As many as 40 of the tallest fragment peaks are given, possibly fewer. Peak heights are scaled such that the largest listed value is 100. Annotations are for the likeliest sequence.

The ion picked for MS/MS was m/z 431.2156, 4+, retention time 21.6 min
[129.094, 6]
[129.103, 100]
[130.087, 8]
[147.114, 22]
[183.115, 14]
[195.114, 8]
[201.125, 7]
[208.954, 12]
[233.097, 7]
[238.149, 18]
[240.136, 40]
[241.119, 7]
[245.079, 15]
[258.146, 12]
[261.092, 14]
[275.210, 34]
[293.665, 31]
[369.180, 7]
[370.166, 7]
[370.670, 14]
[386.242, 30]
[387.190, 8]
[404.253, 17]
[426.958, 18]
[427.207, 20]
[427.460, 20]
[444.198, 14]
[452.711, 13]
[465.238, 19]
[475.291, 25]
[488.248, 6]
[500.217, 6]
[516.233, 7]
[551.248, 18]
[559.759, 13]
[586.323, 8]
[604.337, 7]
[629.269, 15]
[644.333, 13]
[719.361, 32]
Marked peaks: 147.114 is y1; 275.210 is y2; 404.253 is y3; 475.291 is y4; 238.149 is y4++; 604.337 is y5; 719.361 is y6; 258.146 is b2; 387.190 is b3; 516.233 is b4; 644.333 is b5; 452.711 is b7++; 559.759 is b9++; 129.103 is y1-H2O; 130.087 is y1-NH3; 386.242 is y3-H2O; 586.323 is y5-H2O; 293.665 is y5-H2O++; 465.238 is y8-H2O++; 240.136 is b2-H2O; 241.119 is b2-NH3; 369.180 is b3-H2O; 370.166 is b3-NH3; 444.198 is b7-NH3++; 551.248 is b9-NH3++; 426.958 is precursor-NH3++++; 233.097 is ME-CO internal; 245.079 is DE internal; 261.092 is ME internal; 427.207 is precursor-NH3++++ M+1; 427.460 is precursor-NH3++++ M+2
Plausible peptides:
- KEEEKMEVDEAEKK, 99%
Monoisotopic mass: 1720.8189 Da
Precursor mass error: +8.3 ppm
Share of listed intensity explained: 87%
Backbone bonds with an ion: 11 of 13

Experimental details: Sample organism: Homo sapiens. The proteins underwent trypsin digestion. Which fragmentation method? HCD.